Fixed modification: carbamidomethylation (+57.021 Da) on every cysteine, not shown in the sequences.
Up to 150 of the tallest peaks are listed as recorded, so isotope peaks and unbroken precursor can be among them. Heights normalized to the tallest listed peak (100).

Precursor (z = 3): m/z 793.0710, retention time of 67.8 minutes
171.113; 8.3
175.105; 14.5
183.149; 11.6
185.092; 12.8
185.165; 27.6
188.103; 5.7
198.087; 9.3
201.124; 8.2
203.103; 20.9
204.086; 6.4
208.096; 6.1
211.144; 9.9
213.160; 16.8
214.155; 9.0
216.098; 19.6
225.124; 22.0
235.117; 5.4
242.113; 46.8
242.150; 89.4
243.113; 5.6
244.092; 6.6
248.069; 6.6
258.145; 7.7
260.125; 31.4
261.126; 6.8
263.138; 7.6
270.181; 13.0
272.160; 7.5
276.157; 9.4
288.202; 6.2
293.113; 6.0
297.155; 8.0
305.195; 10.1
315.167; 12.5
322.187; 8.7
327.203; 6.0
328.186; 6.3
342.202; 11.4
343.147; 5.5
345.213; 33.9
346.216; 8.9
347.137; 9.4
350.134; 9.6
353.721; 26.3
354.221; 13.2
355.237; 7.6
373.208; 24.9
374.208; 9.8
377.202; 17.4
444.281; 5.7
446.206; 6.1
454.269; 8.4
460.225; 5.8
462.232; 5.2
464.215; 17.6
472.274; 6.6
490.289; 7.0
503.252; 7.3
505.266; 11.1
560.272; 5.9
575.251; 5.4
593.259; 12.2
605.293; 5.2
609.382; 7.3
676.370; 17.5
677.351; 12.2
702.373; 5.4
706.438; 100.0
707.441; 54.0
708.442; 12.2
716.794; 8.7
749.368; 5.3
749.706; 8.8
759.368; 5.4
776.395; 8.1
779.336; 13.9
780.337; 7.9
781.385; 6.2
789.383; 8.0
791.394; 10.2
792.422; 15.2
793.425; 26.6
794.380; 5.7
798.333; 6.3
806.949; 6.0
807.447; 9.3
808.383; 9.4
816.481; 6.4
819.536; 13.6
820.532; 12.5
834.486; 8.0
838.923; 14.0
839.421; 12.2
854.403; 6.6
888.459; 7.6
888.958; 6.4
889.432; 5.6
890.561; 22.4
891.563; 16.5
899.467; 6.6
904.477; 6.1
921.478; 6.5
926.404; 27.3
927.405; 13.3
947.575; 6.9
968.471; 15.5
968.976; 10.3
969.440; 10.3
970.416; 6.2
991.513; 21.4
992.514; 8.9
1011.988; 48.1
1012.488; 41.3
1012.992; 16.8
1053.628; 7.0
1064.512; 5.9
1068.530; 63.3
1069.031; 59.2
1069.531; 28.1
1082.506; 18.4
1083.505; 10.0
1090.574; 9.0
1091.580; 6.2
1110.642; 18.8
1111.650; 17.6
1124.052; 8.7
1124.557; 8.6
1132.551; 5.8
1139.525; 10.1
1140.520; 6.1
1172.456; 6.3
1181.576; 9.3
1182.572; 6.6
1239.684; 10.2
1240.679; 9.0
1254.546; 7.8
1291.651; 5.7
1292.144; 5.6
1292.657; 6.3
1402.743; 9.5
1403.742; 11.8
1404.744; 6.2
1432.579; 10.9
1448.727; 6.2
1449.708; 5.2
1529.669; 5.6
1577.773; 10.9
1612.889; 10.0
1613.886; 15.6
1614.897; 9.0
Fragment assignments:
y2 +EK: 276.157
y3 +T: 377.202
y4 +L: 490.289
y5 +W: 676.370
y6 +D: 791.394
y7 +I: 904.477
y8 +S: 991.513
y9 +V: 1090.574
y12 +DDK: 1448.727
y13 +E: 1577.773
y13++: 789.383
y14++ +V: 838.923
y15++ +V: 888.459
y16++ +C: 968.471
y17++ +S: 1011.988
y18++ +I: 1068.530
y19++ +Q: 1132.551
b2 +LQ: 242.150
b3 +I: 355.237
y2-H2O: 258.145
y4-H2O: 472.274
y19-NH3++: 1124.052
b2-NH3: 225.124
a2: 214.155
int VVE: 328.186
int SCV: 347.137
int SCVV: 446.206
int ISCV: 460.225
y14++ iso1: 839.421
y15++ iso1: 888.958
y16++ iso1: 968.976
y8 iso1: 992.514
y17++ iso1: 1012.488
y17++ iso2: 1012.992
y18++ iso1: 1069.031
y18++ iso2: 1069.531
y9 iso1: 1091.580
y19-NH3++ iso1: 1124.557
Candidates, best first:
1) LQISCVVEDDKVSIDWLTEK (very strong)
Theoretical neutral mass: 2376.1883 Da
Precursor error: +1.2 ppm
Share of listed intensity explained: 33%
Bonds covered: 16 of 19
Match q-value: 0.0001
Precursor neutral mass: 2376.191 Da
Order not fixed by the main ion series: D9-K11, E19-K20

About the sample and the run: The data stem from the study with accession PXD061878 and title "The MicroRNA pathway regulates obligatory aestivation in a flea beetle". Species sampled: Psylliodes chrysocephalus. Conditions of this sample: material: whole body, adult females (pool of 4). The digest was prepared with trypsin. Instrument: Q Exactive; fragmentation: HCD.